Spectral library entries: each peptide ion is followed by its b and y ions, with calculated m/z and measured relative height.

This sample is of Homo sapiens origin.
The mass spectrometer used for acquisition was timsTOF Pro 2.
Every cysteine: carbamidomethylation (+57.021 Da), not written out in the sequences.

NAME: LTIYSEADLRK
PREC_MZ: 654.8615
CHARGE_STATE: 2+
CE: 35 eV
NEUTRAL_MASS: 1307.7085
416.298	44 "y3"
491.286	30 "b4"
602.362	55 "y5"
707.361	43 "b6"
731.405	33 "y6"
818.437	100 "y7"
981.500	53 "y8"
1094.584	31 "y9"
//

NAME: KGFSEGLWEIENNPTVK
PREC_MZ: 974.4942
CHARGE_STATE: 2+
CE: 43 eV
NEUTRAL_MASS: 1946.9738
333.192	100 "b3"
444.282	56 "y4"
672.367	60 "y6"
719.372	89 "b7"
905.452	39 "b8"
914.494	53 "y8"
1034.494	42 "b9"
1229.616	74 "y10"
1276.621	48 "b11"
1342.700	36 "y11"
//

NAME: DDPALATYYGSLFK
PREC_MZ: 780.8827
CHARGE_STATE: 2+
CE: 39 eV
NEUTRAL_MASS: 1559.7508
399.151	61 "b4"
407.265	100 "y3"
512.235	79 "b5"
551.319	68 "y5"
684.320	41 "b7"
714.382	71 "y6"
847.383	70 "b8"
877.445	47 "y7"
978.493	65 "y8"
1049.530	48 "y9"
1162.614	86 "y10"
1233.651	19 "y11"
//

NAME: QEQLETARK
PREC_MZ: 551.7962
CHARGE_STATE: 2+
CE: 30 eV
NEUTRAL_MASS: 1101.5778
303.214	54 "y2"
374.251	94 "y3"
386.167	68 "b3"
475.299	100 "y4"
604.341	94 "y5"
628.294	50 "b5"
717.425	64 "y6"
845.484	66 "y7"
956.480	59 "b8"
//

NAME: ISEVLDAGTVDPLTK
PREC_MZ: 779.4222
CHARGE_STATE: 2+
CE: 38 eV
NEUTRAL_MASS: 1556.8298
330.166	44 "b3"
429.234	59 "b4"
458.297	41 "y4"
542.318	35 "b5"
573.324	25 "y5"
657.345	34 "b6"
672.393	36 "y6"
728.383	34 "b7"
773.440	48 "y7"
785.404	41 "b8"
830.462	100 "y8"
886.452	9 "b9"
901.499	28 "y9"
1016.526	38 "y10"
1100.547	23 "b11"
1129.610	22 "y11"
1228.678	30 "y12"
1310.684	30 "b13"
1357.721	30 "y13"
1444.753	33 "y14"
//